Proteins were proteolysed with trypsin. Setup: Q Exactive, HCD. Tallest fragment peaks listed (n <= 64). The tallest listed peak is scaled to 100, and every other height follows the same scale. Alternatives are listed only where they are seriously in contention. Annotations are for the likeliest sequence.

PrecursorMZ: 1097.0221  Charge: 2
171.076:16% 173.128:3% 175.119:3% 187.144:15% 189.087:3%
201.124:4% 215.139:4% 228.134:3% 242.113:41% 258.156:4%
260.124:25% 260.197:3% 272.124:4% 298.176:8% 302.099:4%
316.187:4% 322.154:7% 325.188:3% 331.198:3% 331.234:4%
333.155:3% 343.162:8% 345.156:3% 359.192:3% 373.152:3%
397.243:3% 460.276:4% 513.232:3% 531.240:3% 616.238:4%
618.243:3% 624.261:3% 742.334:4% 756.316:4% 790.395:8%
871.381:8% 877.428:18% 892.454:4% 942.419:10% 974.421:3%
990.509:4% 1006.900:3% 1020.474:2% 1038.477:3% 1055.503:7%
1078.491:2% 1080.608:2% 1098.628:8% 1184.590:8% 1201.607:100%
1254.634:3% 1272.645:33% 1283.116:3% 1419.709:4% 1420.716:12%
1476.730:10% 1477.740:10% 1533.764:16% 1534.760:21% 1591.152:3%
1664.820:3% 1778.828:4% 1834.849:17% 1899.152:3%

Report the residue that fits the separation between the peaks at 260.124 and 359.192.
Between the peaks lies a gap of 99.068, matching valine (V), for which the residue mass is 99.068.

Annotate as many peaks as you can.
y11 at 1201.607, b3-H2O at 242.113, y12 at 1272.645, b3 at 260.124, y15 isotope at 1534.760, y8 at 877.428, y18 at 1834.849, y15 at 1533.764, b2-H2O at 171.076, y14 isotope at 1477.740, y14 at 1476.730, y7 at 790.395, internal-AVGD at 343.162, y11-NH3 at 1184.590, y13 at 1419.709, y9 at 990.509, b9-H2O at 756.316, y4 at 460.276, y3 at 331.234, internal-GDE at 302.099, internal-VGD at 272.124, internal-LS at 201.124, y2 at 260.197, b11-H2O at 974.421, a4 at 331.198, b4 at 359.192, b6-H2O at 513.232, y12-H2O at 1254.634, internal-NL at 228.134, internal-PNL at 325.188, b2 at 189.087, internal-GGFA at 333.155, internal-LS-CO at 173.128, b6 at 531.240

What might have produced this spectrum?
STAVGDEGGFAPNLSSNEEAIK
Probability correct: 99%

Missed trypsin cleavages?
Zero missed sites.

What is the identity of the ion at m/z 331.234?
m/z 331.234 is assigned as y3, that is, the last 3 residues (AIK), charge 1+.

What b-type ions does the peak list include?
b2, b3, b4 and b6.

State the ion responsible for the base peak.
You are looking at y11 at m/z 1201.607, which corresponds to the last 11 residues (PNLSSNEEAIK), charge 1+.